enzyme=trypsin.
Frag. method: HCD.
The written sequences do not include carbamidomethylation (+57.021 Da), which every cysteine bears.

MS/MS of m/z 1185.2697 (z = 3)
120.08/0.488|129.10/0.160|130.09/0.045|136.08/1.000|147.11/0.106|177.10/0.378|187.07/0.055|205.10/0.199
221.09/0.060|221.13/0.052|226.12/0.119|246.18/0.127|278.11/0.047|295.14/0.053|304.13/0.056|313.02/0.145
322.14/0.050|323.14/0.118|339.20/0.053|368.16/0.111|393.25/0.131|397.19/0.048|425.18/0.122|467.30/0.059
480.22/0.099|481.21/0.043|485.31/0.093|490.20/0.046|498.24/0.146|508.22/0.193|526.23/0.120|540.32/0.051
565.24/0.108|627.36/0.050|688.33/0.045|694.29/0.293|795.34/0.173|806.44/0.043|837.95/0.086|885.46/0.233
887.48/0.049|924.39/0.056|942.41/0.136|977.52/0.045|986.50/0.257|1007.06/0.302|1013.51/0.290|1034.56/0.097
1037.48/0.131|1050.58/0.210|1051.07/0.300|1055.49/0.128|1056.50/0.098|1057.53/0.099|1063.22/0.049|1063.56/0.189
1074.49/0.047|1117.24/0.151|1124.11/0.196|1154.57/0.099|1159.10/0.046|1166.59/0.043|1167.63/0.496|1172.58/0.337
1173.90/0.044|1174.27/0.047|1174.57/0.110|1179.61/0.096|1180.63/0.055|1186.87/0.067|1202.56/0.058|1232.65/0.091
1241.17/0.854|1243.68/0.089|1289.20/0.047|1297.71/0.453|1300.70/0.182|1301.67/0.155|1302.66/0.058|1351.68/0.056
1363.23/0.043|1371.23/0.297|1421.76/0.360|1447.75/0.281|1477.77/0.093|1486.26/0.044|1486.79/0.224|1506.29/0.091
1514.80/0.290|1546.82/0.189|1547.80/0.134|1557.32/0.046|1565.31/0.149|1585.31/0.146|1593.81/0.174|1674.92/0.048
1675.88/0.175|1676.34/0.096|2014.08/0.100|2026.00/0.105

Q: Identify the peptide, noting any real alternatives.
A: GFYGTGETFLFSFSPQLKVFKWTGSNSFFVK (confidence 0.99)

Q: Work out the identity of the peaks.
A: 147.11 = y1 +K | 246.18 = y2 +V | 393.25 = y3 +F | 540.32 = y4 +F | 627.36 = y5 +S | 885.46 = y8 +GSN | 986.50 = y9 +T | 1172.58 = y10 +W | 1300.70 = y11 +K | 1447.75 = y12 +F | 1546.82 = y13 +V | 1674.92 = y14 +K | 837.95 = y14 2+ | 1007.06 = y17 2+ +PQL | 1050.58 = y18 2+ +S | 1124.11 = y19 2+ +F | 1167.63 = y20 2+ +S | 1241.17 = y21 2+ +F | 1297.71 = y22 2+ +L | 1371.23 = y23 2+ +F | 1421.76 = y24 2+ +T | 1486.26 = y25 2+ +E | 1514.80 = y26 2+ +G | 1565.31 = y27 2+ +T | 1593.81 = y28 2+ +G | 1117.24 = y29 3+ +Y | 205.10 = b2 +GF | 368.16 = b3 +Y | 425.18 = b4 +G | 526.23 = b5 +T | 129.10 = y1-H2O | 130.09 = y1-NH3 | 1154.57 = y10-H2O | 1159.10 = y20-NH3 2+ | 1232.65 = y21-NH3 2+ | 1289.20 = y22-NH3 2+ | 1477.77 = y25-NH3 2+ | 1506.29 = y26-NH3 2+ | 1585.31 = y28-NH3 2+ | 508.22 = b5-H2O | 565.24 = b6-H2O | 694.29 = b7-H2O | 795.34 = b8-H2O | 942.41 = b9-H2O | 1055.49 = b10-H2O | 1202.56 = b11-H2O | 177.10 = a2 | 397.19 = a4 | 498.24 = a5 | 1179.61 = precursor-NH3 3+ | 187.07 = GE internal | 221.09 = YG internal | 226.12 = PQ internal | 295.14 = FF internal | 304.13 = YGT-H2O internal | 322.14 = YGT internal | 339.20 = PQL internal | 467.30 = PQLK internal | 120.08 = imm F | 136.08 = imm Y